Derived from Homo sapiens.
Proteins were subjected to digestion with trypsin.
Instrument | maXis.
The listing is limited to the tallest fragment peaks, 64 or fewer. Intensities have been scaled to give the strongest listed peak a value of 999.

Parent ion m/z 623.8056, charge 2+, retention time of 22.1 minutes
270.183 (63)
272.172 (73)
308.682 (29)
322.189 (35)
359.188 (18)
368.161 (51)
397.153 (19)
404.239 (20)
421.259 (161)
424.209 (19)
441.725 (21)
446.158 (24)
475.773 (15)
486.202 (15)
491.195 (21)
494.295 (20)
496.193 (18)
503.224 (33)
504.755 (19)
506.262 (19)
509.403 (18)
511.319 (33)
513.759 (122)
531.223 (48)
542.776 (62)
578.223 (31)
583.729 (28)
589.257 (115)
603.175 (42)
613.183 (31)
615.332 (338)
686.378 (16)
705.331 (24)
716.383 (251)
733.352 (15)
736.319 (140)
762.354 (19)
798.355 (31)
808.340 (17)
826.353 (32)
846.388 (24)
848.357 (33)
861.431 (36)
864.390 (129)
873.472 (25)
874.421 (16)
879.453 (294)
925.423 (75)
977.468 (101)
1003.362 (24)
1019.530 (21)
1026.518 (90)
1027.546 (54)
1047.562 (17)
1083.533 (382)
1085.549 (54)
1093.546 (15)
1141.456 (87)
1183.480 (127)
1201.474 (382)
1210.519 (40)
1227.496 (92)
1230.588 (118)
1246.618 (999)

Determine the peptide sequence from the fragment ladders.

Charge 2+ and m/z 623.8056 put the neutral mass of the precursor at 1245.597 Da.

y ladder as read from the C-terminus, with water plus a proton (19.018) as the base:
y2 322.189: +303.171 = maybe F + R; order not shown
y3 421.259: +99.070 = V
y4 615.332: +194.073 = H(+57.02)
y5 716.383: +101.051 = T
y6 879.453: +163.070 = Y
y7 1026.518: +147.065 = F
y8 1083.533: +57.015 = G
Delta (MH+ - last y): 163.07 = Y

From the N-terminus, the b series, with one proton (1.007) as its origin:
b? 368.161: +367.154 = an unassigned stretch
b? 531.223: +163.062 = Y
b? 826.353: +295.130 = an unassigned stretch
b? 925.423: +99.070 = V
Remainder from the last b ion to MH+ minus water: 303.17 = maybe F + R; order not shown

Together the steps give YGFYTH[Carbamidomethyl]V{303.171}, with each open stretch written as its mass.

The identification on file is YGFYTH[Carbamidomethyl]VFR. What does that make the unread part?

Gap 303.171 -> FR (303.170)
Calculated mass 1245.593 Da; observed 1245.597 Da.

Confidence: good
Interpreted peaks: {"322.189": "y2", "368.161": "b3", "421.259": "y3", "504.755": "y7-H2O²⁺", "513.759": "y7²⁺", "531.223": "b4", "615.332": "y4", "716.383": "y5", "798.355": "a6", "808.340": "b6-H2O", "826.353": "b6", "861.431": "y6-H2O", "879.453": "y6", "925.423": "b7", "1026.518": "y7", "1083.533": "y8"}